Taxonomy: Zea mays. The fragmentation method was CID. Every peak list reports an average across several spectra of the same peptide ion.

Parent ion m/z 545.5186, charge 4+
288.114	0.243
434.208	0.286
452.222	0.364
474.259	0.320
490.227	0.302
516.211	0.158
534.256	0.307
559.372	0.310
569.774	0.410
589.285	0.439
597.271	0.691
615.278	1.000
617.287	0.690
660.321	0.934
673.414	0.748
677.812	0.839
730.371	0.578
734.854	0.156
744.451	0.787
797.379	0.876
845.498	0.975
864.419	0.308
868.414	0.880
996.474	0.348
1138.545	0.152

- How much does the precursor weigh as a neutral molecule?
  By the relation M = (m/z − 1.00728) × 4, M is 2178.045 Da.

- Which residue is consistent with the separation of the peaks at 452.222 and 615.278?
  The gap comes to 163.056. The residue that fits is tyrosine (Y), residue mass 163.063.

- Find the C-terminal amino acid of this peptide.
  The residue is arginine (R).

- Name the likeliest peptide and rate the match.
  VNHTYPLSEAAQAHADLEGR, probability 99%

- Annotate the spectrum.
  474.26: y(4)
589.29: y(5)
660.32: y(6)
797.38: y(7)
868.41: y(8)
996.47: y(9)
534.26: y(10)++
1138.55: y(11)
569.77: y(11)++
677.81: y(13)++
864.42: y(16)++
452.22: b(4)
615.28: b(5)
490.23: y(9)-NH3++
434.21: b(4)-H2O
597.27: b(5)-H2O
288.11: int. SEA
516.21: int. NHTY

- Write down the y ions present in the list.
  y4, y5, y6, y7, y8, y9, y10, y11, y13 and y16.

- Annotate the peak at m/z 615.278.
  mz=615.278; ion=b(5); description=the first 5 residues (VNHTY), charge 1+

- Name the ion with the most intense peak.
  m/z 615.278 is due to b(5), that is, the first 5 residues (VNHTY), charge 1+.